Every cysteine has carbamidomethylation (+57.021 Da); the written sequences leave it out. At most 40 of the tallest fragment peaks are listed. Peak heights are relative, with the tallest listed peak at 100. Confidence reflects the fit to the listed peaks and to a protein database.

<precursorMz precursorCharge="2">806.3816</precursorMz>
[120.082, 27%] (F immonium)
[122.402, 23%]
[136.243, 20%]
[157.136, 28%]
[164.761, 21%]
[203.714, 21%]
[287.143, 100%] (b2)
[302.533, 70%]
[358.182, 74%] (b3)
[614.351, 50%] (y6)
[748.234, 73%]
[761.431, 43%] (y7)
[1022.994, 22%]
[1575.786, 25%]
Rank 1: [Acetyl]-MLAADCFFGPDVVK, probability 0.90
Modified residues: acetylation on the N-terminus; Formula: C73H110N16O21S2; Theoretical neutral mass: 1610.7473 Da; Precursor mass error: +0.8 ppm; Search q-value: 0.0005; From protein: PDI family protein (BN1205_066780, B9PMI4); Protein positions: 1-14; Species: Toxoplasma gondii; Precursor neutral mass: 1610.749 Da

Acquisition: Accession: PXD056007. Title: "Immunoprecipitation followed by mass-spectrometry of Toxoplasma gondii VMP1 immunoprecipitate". Biological source: Toxoplasma gondii RH. Sample details: strain: RH TIR1; material: tachyzoites grown in human foreskin fibroblasts; genotype: VMP1 auxin-inducible degron, HA-tagged; treatment: no auxin (IAA); time: 48 h post-infection; extract: anti-HA immunoprecipitate. The digest was prepared with trypsin. For these measurements the instrument was Q Exactive HF and fragmentation was done by HCD.